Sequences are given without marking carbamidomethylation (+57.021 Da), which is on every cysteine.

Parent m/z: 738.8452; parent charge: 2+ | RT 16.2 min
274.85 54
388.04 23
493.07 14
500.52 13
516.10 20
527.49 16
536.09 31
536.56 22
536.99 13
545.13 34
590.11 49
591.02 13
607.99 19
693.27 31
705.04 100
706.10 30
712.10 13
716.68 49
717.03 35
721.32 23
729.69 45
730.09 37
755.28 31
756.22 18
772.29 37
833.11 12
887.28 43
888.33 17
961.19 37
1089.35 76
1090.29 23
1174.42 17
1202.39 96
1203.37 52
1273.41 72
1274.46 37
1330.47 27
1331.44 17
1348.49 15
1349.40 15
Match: TCGRDDQQGAIAGK (0.99)
Mods: only the fixed ones
Matched intensity: 74%
Bond coverage: 8 of 13
Observed mass: 1475.676 Da
Residues the ladder does not order: T1-D5, G9-A10
Peak labels:
| m/z | ion |
|---|---|
| 705.04 | b6 |
| 1202.39 | b11 |
| 1089.35 | b10 |
| 1273.41 | b12 |
| 274.85 | y3 |
| 1203.37 | b11 13C |
| 590.11 | b5 |
| 729.69 | parent-H2O²⁺ |
| 887.28 | y9 |
| 961.19 | b8 |
| 1274.46 | b12 13C |
| 772.29 | y8 |
| 545.13 | b10²⁺ |
| 755.28 | y8-NH3 |
| 706.10 | b6 13C |
| 1330.47 | b13 |
| 388.04 | y4 |
| 1090.29 | b10 13C |
| 516.10 | y6 |
| 756.22 | y8-NH3 13C |
| 888.33 | y9 13C |
| 1174.42 | a11 |
| 1331.44 | b13 13C |
| 591.02 | b5 13C |
| 833.11 | b7 |

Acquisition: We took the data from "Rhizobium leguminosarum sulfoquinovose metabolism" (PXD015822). The sample is from Rhizobium cf. leguminosarum. Digestion protease: trypsin. Fragment spectra were generated by CID and measured on LTQ Orbitrap Elite. Expect fragment mass errors of up to 0.5 m/z.